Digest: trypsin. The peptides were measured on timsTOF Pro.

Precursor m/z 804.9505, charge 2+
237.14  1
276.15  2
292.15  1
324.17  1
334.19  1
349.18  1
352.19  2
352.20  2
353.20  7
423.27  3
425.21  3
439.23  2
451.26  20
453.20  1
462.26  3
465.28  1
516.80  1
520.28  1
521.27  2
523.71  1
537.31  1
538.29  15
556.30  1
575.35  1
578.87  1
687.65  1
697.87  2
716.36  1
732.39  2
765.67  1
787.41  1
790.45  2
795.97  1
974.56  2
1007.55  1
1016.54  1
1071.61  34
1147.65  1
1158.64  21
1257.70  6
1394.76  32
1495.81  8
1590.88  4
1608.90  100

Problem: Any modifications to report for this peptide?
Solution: Nope.

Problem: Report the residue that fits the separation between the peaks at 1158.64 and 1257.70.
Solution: With a residue mass of 99.07, valine (V) matches the gap of 99.06.

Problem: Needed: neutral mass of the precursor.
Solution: It comes to 1607.886 Da, via (m/z − 1.00728) × 2.

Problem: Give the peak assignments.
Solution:
y3 +SSR: 349.18
y4 +L: 462.26
y5 +I: 575.35
y9: 974.56
y10 +P: 1071.61
y11 +S: 1158.64
y12 +V: 1257.70
y13 +H: 1394.76
y14 +T: 1495.81
b3 +LTH: 352.20
b4 +V: 451.26
b5 +S: 538.29
b11: 1147.65
b3-H2O: 334.19
b5-H2O: 520.28
b10-H2O: 1016.54
precursor: 1608.90
THVS internal: 425.21

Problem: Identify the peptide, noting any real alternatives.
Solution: LTHVSPGQTIILSSR
Match confidence: 99%

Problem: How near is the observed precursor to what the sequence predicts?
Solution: The mass error is -8.1 ppm, as the calculated m/z is 804.9570.

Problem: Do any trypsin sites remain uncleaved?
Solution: No missed sites.

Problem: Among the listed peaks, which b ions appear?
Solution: b3, b4, b5 and b11.

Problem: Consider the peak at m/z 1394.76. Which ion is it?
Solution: The signal at m/z 1394.76 is annotated y13: the last 13 residues (HVSPGQTIILSSR), charge 1+.